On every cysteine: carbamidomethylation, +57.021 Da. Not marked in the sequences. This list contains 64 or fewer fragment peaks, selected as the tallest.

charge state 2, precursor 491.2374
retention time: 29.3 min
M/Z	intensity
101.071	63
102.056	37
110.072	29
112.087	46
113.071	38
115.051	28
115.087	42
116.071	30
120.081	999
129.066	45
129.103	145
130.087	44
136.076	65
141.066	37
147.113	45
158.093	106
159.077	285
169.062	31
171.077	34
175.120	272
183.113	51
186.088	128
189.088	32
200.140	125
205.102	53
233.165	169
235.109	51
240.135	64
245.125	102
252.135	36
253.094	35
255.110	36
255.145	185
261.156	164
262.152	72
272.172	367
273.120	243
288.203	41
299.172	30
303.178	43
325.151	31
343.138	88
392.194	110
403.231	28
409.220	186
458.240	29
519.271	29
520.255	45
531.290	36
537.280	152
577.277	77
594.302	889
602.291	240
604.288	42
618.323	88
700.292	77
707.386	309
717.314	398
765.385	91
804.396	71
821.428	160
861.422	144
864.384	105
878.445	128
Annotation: 175.120 -> y1+, 303.178 -> y2+, 531.290 -> y4+, 618.323 -> y5+, 765.385 -> y6+, 158.093 -> y1-NH3+, 189.088 -> a2+, 101.071 -> imm. Q, 102.056 -> imm. E, 112.087 -> imm. R-NH3, 120.081 -> imm. F
Putative IDs: {"TDFSVEQR": "99%"}
PTMs: none; Molecular formula: C41H64N12O16; Calculated mass: 980.4563 Da; Precursor mass error: +4.0 ppm; Cleavages seen: 5 of 7; Protein: Guanine deaminase (HMPREF9195_01258, A0AA87TF22)
Likely also present: TGNLGQFSR, 2+, precursor 490.25. Ions: 159.077 -> b2+, 262.152 -> y2+, 273.120 -> b3+, 409.220 -> y3+, 537.280 -> y4+, 594.302 -> y5+, 707.386 -> y6+, 821.428 -> y7+, 878.445 -> y8+

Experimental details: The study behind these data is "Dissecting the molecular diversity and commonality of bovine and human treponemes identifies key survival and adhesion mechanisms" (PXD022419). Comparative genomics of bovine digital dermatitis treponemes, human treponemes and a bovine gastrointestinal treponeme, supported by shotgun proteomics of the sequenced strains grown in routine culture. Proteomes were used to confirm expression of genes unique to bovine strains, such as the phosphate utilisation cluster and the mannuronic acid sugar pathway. Sample conditions: material: cell pellet. Protease for the digest: trypsin. Mass spectrometer: Q Exactive.